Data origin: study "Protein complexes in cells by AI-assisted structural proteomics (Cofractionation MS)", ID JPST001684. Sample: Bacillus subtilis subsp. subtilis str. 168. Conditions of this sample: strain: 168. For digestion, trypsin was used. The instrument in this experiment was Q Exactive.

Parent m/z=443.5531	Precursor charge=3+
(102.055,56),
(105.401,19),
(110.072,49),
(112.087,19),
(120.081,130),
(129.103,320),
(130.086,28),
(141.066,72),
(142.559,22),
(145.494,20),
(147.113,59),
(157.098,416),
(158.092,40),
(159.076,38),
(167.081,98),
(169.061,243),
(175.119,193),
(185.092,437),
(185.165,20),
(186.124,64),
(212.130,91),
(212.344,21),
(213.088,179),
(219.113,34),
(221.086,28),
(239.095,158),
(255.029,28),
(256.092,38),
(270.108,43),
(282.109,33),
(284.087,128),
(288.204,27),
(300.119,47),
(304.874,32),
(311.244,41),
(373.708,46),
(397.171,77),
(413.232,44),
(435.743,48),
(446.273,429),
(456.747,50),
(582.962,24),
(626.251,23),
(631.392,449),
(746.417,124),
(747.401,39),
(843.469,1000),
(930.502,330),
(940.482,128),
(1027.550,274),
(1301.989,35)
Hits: {"EGDPSPDGKGTIR": "99%"}
Mods: none
Formula: C54H89N17O22
Intensity explained: 76%
Backbone bonds with an ion: 8 of 12
Species: Bacillus subtilis
Fragment annotation:
102.055  a1+
112.087  Imm-R-NH3
157.098  internal-PS-CO
158.092  y1-NH3+
159.076  a2+
167.081  internal-PS-H2O
169.061  b2-H2O+
175.119  y1+
185.092  internal-PS
186.124  y3-H2O++
213.088  internal-DP
270.108  internal-GDP
282.109  internal-DPS-H2O
284.087  b3-H2O+
288.204  y2+
300.119  internal-DPS
373.708  y7++
397.171  internal-DPSP
413.232  y8-H2O++
446.273  y4+
456.747  y9-H2O++
631.392  y6+
746.417  y7+
843.469  y8+
930.502  y9+
1027.550  y10+